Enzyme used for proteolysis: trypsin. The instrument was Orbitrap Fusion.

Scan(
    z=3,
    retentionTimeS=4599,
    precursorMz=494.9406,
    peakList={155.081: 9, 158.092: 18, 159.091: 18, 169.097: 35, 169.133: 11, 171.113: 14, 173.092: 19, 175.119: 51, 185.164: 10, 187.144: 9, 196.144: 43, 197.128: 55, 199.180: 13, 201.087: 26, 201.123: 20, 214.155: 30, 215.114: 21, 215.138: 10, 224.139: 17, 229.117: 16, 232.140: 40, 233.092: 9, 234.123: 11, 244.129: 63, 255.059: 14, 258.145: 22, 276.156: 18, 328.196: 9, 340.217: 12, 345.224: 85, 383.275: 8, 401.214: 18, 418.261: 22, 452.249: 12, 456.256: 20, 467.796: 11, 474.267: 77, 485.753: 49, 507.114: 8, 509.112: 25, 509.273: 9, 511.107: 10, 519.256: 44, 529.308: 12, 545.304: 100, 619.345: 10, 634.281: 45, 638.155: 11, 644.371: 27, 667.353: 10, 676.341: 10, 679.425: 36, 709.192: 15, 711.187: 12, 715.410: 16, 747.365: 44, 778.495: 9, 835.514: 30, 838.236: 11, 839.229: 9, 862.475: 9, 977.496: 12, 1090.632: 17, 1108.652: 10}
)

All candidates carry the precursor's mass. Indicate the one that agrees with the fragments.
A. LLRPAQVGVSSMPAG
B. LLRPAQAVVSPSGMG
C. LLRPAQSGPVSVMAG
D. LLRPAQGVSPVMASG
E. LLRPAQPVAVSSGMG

LLRPAQVGVSSMPAG, option A. Matched b and y ions: 9 for A, 4 for B, 3 for C, 6 for D and 3 for E.

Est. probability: 99%
Ion assignments: y3 at 244.129 | b3 at 383.275 | b6 at 679.425 | b6²⁺ at 340.217 | b7 at 778.495 | b8 at 835.514 | b8²⁺ at 418.261 | b9²⁺ at 467.796 | b11 at 1108.652 | b11-H2O at 1090.632 | a2 at 199.180